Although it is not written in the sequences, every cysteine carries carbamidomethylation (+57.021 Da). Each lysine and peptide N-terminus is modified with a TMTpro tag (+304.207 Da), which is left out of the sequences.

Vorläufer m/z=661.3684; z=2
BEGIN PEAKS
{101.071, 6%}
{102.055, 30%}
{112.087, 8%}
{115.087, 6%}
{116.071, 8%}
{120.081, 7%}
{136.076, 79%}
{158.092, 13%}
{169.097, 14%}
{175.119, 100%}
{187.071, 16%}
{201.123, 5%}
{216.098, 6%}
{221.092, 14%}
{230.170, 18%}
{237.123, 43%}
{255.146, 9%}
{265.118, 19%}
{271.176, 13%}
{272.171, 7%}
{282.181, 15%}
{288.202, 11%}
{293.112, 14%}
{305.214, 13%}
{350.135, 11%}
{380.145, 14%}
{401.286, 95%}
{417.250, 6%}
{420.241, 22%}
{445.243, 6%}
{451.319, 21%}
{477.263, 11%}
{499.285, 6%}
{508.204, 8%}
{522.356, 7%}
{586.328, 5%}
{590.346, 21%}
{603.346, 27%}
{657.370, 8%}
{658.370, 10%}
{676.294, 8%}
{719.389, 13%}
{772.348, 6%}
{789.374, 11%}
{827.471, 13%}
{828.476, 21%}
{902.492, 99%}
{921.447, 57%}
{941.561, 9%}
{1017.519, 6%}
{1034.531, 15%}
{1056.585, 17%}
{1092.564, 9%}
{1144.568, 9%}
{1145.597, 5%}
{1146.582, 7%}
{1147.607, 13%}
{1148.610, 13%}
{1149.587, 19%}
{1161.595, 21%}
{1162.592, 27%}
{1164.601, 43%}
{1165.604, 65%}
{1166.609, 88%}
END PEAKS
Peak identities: 175.12 = y1, 288.20 = y2, 401.29 = y3, 603.35 = y5, 902.49 = y8, 420.24 = b1, 477.26 = b2, 590.35 = b3, 719.39 = b4, 921.45 = b6, 1034.53 = b7, 1147.61 = b8, 158.09 = y1-NH3, 271.18 = y2-NH3, 499.29 = y4-NH3, 102.06 = E immonium, 112.09 = R-NH3 immonium, 305.21 = intact tag, 1148.61 = b8 M+1
Top hit: DGLESDLLR (confidence 99%)
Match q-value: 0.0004
Observed mass: 1320.722 Da
Order not shown by the fragments: S5-D6

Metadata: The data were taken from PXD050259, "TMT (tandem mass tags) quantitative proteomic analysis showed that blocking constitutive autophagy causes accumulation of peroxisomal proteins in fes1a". Organism(s): Arabidopsis thaliana. Experimental condition: material: seedlings; medium: MS solid medium. For digestion, trypsin was used. Recorded with HCD fragmentation (instrument: Q Exactive HF).